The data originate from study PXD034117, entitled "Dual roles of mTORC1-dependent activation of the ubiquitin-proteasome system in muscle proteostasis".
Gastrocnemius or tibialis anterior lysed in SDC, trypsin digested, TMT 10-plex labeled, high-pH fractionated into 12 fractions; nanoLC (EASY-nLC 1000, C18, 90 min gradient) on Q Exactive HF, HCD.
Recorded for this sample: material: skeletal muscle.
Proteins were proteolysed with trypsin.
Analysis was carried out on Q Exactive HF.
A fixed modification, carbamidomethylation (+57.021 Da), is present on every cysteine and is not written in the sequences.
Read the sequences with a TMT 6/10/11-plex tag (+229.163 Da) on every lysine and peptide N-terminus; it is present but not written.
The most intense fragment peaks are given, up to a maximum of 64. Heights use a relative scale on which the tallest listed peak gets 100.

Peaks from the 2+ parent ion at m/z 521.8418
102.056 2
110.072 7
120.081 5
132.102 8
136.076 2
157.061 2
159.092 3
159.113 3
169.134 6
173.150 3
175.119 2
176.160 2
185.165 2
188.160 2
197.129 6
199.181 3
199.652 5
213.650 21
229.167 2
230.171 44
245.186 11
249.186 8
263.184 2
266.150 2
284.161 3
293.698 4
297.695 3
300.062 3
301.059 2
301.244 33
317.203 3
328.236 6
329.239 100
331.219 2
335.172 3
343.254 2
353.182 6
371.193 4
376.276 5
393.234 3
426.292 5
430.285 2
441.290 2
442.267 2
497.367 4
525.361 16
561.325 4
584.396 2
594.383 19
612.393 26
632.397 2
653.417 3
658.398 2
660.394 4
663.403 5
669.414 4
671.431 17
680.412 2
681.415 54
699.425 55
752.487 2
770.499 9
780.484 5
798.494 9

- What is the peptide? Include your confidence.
  VPVSSVLI (confidence 0.99)

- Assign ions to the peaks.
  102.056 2 ?
110.072 7 ?
120.081 5 ?
132.102 8 y(1)
136.076 2 ?
157.061 2 ?
159.092 3 ?
159.113 3 ?
169.134 6 PV-CO internal
173.150 3 ?
175.119 2 ?
176.160 2 ?
185.165 2 ?
188.160 2 ?
197.129 6 PV internal
199.181 3 ?
199.652 5 ?
213.650 21 ?
229.167 2 ?
230.171 44 tag ion
245.186 11 y(2)
249.186 8 ?
263.184 2 ?
266.150 2 PVS-H2O internal
284.161 3 PVS internal
293.698 4 ?
297.695 3 ?
300.062 3 ?
301.059 2 ?
301.244 33 a(1)
317.203 3 ?
328.236 6 ?
329.239 100 b(1)
331.219 2 ?
335.172 3 ?
343.254 2 ?
353.182 6 ?
371.193 4 PVSS internal
376.276 5 ?
393.234 3 ?
426.292 5 b(2)
430.285 2 ?
441.290 2 ?
442.267 2 ?
497.367 4 a(3)
525.361 16 b(3)
561.325 4 ?
584.396 2 a(4)
594.383 19 b(4)-H2O
612.393 26 b(4)
632.397 2 ?
653.417 3 ?
658.398 2 ?
660.394 4 ?
663.403 5 ?
669.414 4 ?
671.431 17 a(5)
680.412 2 ?
681.415 54 b(5)-H2O
699.425 55 b(5)
752.487 2 ?
770.499 9 a(6)
780.484 5 b(6)-H2O
798.494 9 b(6)

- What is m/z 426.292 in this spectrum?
  The signal at m/z 426.292 is annotated b(2): the first 2 residues (VP), charge 1+.

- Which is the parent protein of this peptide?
  Protein spinster homolog 1 (Spns1, Q8R0G7), residues 521 to 528.

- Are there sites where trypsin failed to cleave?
  None present.